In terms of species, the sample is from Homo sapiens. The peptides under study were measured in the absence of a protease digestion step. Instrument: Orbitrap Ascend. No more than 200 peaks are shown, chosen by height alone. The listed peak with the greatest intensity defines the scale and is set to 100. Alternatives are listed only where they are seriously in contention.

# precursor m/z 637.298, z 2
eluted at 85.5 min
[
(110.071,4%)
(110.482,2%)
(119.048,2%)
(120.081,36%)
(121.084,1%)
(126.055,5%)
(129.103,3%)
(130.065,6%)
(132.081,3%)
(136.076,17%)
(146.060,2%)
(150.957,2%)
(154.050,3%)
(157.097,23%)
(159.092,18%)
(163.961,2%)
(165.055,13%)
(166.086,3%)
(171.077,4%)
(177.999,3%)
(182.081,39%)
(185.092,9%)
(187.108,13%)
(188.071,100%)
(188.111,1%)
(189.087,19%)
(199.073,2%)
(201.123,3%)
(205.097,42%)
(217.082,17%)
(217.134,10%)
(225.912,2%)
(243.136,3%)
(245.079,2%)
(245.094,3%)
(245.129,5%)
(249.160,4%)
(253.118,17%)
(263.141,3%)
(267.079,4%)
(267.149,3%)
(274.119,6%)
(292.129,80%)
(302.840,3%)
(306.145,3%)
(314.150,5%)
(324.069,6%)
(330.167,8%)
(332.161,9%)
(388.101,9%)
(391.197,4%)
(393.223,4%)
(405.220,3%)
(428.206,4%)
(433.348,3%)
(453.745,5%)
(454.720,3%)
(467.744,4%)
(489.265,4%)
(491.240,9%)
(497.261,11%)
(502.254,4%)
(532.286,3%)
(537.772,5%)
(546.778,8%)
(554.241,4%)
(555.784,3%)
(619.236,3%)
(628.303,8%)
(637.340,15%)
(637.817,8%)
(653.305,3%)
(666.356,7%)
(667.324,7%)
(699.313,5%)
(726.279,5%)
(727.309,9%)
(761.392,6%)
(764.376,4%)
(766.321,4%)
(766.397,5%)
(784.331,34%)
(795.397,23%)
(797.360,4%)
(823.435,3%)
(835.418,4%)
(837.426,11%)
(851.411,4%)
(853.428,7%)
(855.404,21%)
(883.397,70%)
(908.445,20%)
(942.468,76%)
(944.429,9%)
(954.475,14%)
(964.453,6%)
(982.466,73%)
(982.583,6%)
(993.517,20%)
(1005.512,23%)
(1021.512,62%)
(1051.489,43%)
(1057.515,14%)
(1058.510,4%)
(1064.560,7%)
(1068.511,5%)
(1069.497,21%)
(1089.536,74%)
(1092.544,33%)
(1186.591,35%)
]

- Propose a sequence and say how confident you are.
  * SELMEHGVVSW, high, 99%

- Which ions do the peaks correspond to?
  110.07 [imm. H]; 159.09 [imm. W]; 189.09 [a2]; 199.07 [b2-H2O]; 205.10 [y1]; 217.08 [b2]; 274.12 [y2-H2O]; 292.13 [y2]; 330.17 [b3]; 391.20 [y3]; 393.22 [int. HGVV]; 699.31 [a6]; 727.31 [b6]; 766.32 [b7-H2O]; 784.33 [b7]; 855.40 [a8]; 883.40 [b8]; 944.43 [y8]; 954.48 [a9]; 964.45 [b9-H2O]; 982.47 [b9]; 1051.49 [b10-H2O]; 1057.52 [y9]; 1058.51 [y9+i]; 1069.50 [b10]
Further peaks fit a co-eluting peptide: SPFFERSGLAY/2 at m/z 637.32, with 182.08 [y1]; 185.09 [b2]; 253.12 [y2]; 332.16 [b3]; 666.36 [y6]; 764.38 [b6]; 795.40 [y7]; 942.47 [y8]; 1021.51 [b9]; 1089.54 [y9]; 1092.54 [b10]; 1186.59 [y10]